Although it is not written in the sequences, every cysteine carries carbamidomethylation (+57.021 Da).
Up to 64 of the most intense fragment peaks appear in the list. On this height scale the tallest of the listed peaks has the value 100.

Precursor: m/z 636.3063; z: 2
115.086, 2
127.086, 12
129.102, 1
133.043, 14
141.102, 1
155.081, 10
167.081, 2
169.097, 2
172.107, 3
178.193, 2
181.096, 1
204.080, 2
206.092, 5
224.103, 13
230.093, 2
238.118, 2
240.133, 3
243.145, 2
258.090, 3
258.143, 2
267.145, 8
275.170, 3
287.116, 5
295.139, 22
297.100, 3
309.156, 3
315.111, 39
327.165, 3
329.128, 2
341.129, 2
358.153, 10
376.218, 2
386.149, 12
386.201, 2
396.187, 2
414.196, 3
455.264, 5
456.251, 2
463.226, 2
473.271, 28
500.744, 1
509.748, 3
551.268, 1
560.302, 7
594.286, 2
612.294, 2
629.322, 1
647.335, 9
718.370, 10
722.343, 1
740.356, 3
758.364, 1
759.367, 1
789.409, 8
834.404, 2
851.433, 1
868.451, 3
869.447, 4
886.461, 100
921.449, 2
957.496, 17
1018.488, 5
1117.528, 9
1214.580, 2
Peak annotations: 275.170 = y(2) | 376.218 = y(3) | 473.271 = y(4) | 560.302 = y(5) | 647.335 = y(6) | 718.370 = y(7) | 789.409 = y(8) | 886.461 = y(9) | 957.496 = y(10) | 1117.528 = y(11) | 1214.580 = y(12) | 155.081 = b(2) | 315.111 = b(3) | 386.149 = b(4) | 129.102 = y(1)-H2O | 258.143 = y(2)-NH3 | 455.264 = y(4)-H2O | 629.322 = y(6)-H2O | 386.201 = y(8)-H2O(2+) | 868.451 = y(9)-H2O | 297.100 = b(3)-H2O | 127.086 = a(2) | 287.116 = a(3) | 358.153 = a(4) | 141.102 = internal AP-CO | 169.097 = internal AP | 230.093 = internal PC-CO | 240.133 = internal APA | 258.090 = internal PC | 309.156 = internal PTQ-H2O | 327.165 = internal PTQ | 329.128 = internal PCA | 414.196 = internal SPTQ | 133.043 = immonium C(cam)
Candidate peptides:
1. GPCAPAASSPTQK, secure, 99%
PTMs: only the fixed ones; Molecular formula: C52H86N16O19S; Theoretical neutral mass: 1270.5976 Da; Precursor mass error: +0.4 ppm; Intensity explained: 77%; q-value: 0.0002

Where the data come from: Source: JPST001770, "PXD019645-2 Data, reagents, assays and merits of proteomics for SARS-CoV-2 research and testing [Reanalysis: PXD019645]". Proteolytic enzyme: trypsin. Acquisition was done on Orbitrap Fusion Lumos.